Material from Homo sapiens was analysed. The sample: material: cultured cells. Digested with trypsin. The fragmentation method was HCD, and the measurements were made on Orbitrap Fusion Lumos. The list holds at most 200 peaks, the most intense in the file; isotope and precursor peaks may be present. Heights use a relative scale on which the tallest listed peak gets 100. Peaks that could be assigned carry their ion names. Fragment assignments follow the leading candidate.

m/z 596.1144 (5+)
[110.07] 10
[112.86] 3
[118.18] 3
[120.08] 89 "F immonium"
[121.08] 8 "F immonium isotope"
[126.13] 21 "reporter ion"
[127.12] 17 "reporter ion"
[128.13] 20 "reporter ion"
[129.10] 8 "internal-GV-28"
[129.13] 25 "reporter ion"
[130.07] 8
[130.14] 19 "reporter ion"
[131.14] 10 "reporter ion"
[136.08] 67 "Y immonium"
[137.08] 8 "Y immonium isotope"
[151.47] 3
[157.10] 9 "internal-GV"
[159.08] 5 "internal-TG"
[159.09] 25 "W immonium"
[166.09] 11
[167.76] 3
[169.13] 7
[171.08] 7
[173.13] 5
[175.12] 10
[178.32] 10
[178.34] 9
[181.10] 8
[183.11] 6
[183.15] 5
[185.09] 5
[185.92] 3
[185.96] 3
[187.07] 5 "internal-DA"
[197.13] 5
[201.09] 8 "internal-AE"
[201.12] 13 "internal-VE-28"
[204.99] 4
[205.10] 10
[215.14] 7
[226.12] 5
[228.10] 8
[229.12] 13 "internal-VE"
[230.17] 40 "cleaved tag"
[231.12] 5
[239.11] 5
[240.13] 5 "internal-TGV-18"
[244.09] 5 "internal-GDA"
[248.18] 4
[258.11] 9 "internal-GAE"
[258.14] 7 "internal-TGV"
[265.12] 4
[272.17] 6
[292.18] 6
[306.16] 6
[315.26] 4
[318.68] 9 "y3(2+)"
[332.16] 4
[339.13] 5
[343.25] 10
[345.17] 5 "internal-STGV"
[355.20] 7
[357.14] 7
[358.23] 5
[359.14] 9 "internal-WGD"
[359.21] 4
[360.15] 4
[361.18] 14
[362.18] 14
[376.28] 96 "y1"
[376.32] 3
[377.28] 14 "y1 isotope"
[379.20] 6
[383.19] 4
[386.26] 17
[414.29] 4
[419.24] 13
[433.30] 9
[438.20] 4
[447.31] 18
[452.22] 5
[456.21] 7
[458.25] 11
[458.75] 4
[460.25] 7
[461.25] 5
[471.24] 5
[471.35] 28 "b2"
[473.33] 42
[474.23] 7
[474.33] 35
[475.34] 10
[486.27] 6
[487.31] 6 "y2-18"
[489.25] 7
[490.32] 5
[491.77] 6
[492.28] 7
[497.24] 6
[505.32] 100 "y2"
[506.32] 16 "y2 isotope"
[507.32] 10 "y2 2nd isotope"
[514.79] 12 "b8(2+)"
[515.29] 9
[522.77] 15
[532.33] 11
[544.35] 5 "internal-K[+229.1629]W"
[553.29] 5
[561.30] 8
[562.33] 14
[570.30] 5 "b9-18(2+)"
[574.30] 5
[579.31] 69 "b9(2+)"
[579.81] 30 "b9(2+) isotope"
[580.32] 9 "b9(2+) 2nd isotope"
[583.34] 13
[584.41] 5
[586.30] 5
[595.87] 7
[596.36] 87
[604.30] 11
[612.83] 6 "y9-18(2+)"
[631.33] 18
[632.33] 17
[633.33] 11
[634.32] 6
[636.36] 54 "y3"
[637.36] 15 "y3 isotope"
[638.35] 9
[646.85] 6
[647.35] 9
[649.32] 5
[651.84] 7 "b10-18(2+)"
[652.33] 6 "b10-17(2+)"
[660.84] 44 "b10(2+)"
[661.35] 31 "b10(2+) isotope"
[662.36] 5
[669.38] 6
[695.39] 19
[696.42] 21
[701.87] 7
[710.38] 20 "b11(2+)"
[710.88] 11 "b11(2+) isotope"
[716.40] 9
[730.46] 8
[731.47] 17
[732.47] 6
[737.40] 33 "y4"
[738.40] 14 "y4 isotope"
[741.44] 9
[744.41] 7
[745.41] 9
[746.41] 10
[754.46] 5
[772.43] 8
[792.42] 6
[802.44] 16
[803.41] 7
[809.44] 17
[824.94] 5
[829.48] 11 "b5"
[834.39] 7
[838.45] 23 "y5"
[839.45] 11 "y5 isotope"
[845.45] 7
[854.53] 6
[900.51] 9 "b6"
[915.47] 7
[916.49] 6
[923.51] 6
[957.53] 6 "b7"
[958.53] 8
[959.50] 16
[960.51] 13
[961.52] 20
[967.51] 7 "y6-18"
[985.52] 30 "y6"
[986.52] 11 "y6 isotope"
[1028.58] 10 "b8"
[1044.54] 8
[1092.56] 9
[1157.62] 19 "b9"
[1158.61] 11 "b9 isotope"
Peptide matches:
  IK[+229.1629]WGDAGAEYVVESTGVFTTMEK[+229.1629]: 0.99
Mass error: +0.0 ppm
Explained intensity: 53%
Cleavages seen: 14 of 22
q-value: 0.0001
Protein: Glyceraldehyde-3-phosphate dehydrogenase (GAPDH, P04406)
Species: Homo sapiens
Measured neutral mass: 2975.536 Da